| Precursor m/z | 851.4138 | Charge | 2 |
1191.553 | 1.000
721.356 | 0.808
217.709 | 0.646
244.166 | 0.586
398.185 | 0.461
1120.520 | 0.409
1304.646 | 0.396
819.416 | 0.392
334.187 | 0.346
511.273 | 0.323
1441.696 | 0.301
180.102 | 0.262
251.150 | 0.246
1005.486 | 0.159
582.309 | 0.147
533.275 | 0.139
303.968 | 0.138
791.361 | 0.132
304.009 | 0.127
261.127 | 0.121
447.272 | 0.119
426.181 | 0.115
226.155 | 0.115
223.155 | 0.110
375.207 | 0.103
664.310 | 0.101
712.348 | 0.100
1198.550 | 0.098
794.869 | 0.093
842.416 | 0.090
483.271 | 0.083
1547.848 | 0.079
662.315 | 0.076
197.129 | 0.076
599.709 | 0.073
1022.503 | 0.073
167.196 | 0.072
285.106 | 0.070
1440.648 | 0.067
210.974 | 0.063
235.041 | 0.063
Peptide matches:
* LM(+15.99)HLADTIEEGTMPK, probability 0.99
Mods: oxidation on M2
Theoretical neutral mass: 1700.8113 Da
Error: +1.0 ppm
Bonds covered: 11 of 14
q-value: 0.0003
Observed mass: 1700.813 Da
Peak labels:
- y_11, 1191.553
- y_13++, 721.356
- y_2, 244.166
- b_3, 398.185
- y_10, 1120.520
- y_12, 1304.646
- precursor-CH4SO++, 819.416
- b_3-CH4SO, 334.187
- b_4, 511.273
- y_13, 1441.696
- internal HL, 251.150
- y_9, 1005.486
- b_5, 582.309
- y_5, 533.275
- y_7, 791.361
- b_2, 261.127
- b_4-CH4SO, 447.272
- y_2-H2O, 226.155
- internal HL-CO, 223.155
- y_3, 375.207
- b_12++, 664.310
- y_13-H2O++, 712.348
- y_14++, 794.869
- precursor-H2O++, 842.416
- y_6, 662.315
- b_2-CH4SO, 197.129
- b_9-H2O, 1022.503
- b_13-H2O, 1440.648

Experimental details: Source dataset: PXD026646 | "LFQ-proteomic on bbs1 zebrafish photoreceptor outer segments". The sample was obtained from Danio rerio. Study of the role of Bbs1/BBSome in zebrafish photoreceptor outer segment protein composition. Outer segments were mechanically isolated and sucrose-gradient enriched from adult (5 month) zygotic bbs1 mutants and wild-type sibling controls (4 pooled samples each) and analysed by label-free quantitative proteomics. Outer segments isolated from dissected retinae, sucrose gradient enrichment, iST kit digestion (trypsin), iRT spike-in; nanoLC C18 (M-Class) on Q Exactive HF-X, DDA top20 HCD, label-free quantification. The sample: material: photoreceptor outer segments (retina); genotype: wild type sibling; time: adult, 5 months; extract: sucrose gradient enriched outer segments. Protein cleavage by trypsin. Peptides were fragmented with HCD.